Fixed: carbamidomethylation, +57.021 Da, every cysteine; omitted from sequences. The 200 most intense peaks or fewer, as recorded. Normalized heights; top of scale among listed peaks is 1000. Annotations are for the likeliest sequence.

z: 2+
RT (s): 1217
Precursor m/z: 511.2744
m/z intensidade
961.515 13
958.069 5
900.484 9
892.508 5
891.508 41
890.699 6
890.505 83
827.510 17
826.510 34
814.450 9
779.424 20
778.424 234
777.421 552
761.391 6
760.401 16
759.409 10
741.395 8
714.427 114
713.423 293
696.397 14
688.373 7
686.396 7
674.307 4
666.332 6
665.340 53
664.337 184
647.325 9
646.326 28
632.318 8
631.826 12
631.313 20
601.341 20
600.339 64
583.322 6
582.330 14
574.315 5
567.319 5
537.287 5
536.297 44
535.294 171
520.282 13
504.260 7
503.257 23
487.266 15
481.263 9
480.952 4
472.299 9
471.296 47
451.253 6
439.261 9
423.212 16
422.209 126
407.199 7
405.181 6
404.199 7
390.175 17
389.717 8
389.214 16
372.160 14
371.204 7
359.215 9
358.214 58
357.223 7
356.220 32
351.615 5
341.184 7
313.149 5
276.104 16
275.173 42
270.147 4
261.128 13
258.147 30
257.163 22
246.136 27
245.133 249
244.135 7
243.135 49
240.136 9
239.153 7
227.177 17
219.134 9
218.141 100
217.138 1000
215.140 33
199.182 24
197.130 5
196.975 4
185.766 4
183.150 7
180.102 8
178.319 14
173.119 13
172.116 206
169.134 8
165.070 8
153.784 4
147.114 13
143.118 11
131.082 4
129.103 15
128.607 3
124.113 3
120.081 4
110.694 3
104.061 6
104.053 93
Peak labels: Imm-M 104.053; y1-H2O+ 129.103; y1+ 147.114; internal-IL-CO 199.182; internal-LE-CO 215.140; a2+ 217.138; a2+ isotope 218.141; internal-IL 227.177; internal-LE 243.135; b2+ 245.133; b2+ isotope 246.136; y2-H2O+ 257.163; y2-NH3+ 258.147; internal-IM[+15.9949] 261.128; y2+ 275.173; internal-M[+15.9949]Q 276.104; internal-ILE 356.220; internal-ILE isotope 357.223; b3+ 358.214; b3+ isotope 359.215; y6++ 389.214; y6++ isotope 389.717; y3-H2O+ 404.199; y3-NH3+ 405.181; y3+ 422.209; y3+ isotope 423.212; y4-CH4SO+ 471.296; y4-CH4SO+ isotope 472.299; b4+ 487.266; internal-LEIM[+15.9949] 503.257; internal-LEIM[+15.9949] isotope 504.260; y4+ 535.294; y4+ isotope 536.297; b5-H2O+ 582.330; y5-CH4SO+ 600.339; y5-CH4SO+ isotope 601.341; y5-H2O+ 646.326; y5-H2O+ isotope 647.325; y5+ 664.337; y5+ isotope 665.340; y6-CH4SO+ 713.423; y6-CH4SO+ isotope 714.427; y6-H2O+ 759.409; y6-NH3+ 760.401; y6+ 777.421; y6+ isotope 778.424; y6+ 2nd isotope 779.424; y7-CH4SO+ 826.510; y7-CH4SO+ isotope 827.510; y7+ 890.505; y7+ isotope 891.508; y7+ 2nd isotope 892.508
Matches:
  MILEIM[+15.9949]QK [very strong]
Modifications: oxidation on M6
Molecular formula: C44H80N10O13S2
Mass error: -0.5 ppm
Bonds covered: 7 of 7
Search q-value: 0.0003
Protein match: Insulin-like growth factor 2 mRNA-binding protein 2 (IGF2BP2, Q9Y6M1)
Species: Homo sapiens
Order taken from the database: none

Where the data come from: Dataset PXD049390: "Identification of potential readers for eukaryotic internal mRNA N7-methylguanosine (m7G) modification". The sample derives from Homo sapiens. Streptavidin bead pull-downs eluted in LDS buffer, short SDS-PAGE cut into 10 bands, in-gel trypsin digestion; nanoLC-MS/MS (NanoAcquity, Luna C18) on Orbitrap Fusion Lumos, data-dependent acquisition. Recorded for this sample: strain: HepG2; material: cell lysate; extract: biotinylated RNA probe streptavidin pull-down; fraction: gel band 04. Protease used: trypsin. Analysis was carried out on Orbitrap Fusion Lumos.